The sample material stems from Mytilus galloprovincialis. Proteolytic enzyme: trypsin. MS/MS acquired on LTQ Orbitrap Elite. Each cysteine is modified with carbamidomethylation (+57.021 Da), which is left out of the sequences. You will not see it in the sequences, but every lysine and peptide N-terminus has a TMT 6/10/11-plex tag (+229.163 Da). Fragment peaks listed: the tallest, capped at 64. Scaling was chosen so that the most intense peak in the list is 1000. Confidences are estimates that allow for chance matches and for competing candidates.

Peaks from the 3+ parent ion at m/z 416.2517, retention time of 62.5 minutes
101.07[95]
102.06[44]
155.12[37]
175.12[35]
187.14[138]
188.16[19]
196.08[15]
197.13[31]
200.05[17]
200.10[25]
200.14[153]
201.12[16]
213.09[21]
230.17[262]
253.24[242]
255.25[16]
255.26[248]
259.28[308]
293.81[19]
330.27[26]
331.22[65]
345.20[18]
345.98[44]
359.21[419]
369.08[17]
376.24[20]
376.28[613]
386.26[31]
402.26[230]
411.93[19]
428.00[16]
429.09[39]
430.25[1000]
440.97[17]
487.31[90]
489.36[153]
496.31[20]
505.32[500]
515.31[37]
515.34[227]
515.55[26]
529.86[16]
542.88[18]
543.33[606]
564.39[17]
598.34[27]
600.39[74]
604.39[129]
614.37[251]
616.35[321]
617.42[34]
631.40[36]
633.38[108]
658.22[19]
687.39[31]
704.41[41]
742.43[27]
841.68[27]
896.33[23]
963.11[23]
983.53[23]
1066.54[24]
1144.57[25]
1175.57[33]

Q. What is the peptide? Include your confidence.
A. EAIAQEK, high, 99%

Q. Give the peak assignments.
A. 101.07: Q immonium; 102.06: E immonium; 200.10: int. AQ; 230.17: whole tag; 331.22: a1; 359.21: b1; 376.28: y1; 402.26: a2; 430.25: b2; 487.31: y2-H2O; 505.32: y2; 515.34: a3; 543.33: b3; 614.37: b4; 616.35: y3-NH3; 633.38: y3; 687.39: y4-NH3; 704.41: y4; 742.43: b5

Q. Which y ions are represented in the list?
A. y1, y2, y3 and y4.

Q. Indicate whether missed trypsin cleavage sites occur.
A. Count: 0.

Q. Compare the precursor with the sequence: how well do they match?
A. Calculation gives m/z 416.2518, hence an error of -0.1 ppm.